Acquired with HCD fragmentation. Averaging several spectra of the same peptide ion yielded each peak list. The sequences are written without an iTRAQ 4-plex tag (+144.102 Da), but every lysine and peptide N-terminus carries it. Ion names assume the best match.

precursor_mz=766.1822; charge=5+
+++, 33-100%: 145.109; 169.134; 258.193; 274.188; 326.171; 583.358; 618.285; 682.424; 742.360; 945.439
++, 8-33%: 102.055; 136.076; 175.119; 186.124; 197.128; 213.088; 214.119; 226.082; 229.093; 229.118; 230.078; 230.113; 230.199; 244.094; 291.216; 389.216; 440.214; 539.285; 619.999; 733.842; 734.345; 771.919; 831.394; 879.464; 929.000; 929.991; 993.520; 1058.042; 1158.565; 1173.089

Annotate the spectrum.
Imm-E = 102.055, tag ion = 145.109, internal PV-CO = 169.134, y1+ = 175.119, internal NV-CO = 186.124, internal PV = 197.128, internal PD = 213.088, internal NV = 214.119, internal EN-H2O = 226.082, internal NN = 229.093, internal DL = 229.118, internal ND = 230.078, internal TQ = 230.113, a1+ = 230.199, internal EN = 244.094, b1+ = 258.193, y2+ = 274.188, internal PDL = 326.171, y3+ = 389.216, internal PVEN = 440.214, internal PVENV = 539.285, b4+ = 583.358, y5+ = 618.285, b5+ = 682.424, y13-NH3++ = 733.842, y13-NH3++ M+1 = 734.345, y13++ = 742.360, b11++ = 771.919, y7+ = 831.394, b13++ = 879.464, b14++ = 929.000, y8+ = 945.439, b15++ = 993.520, b16++ = 1058.042

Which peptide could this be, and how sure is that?
IPDLVTDENEKTNVEETQPVENVNNVNDDVR
Estimated confidence: 99%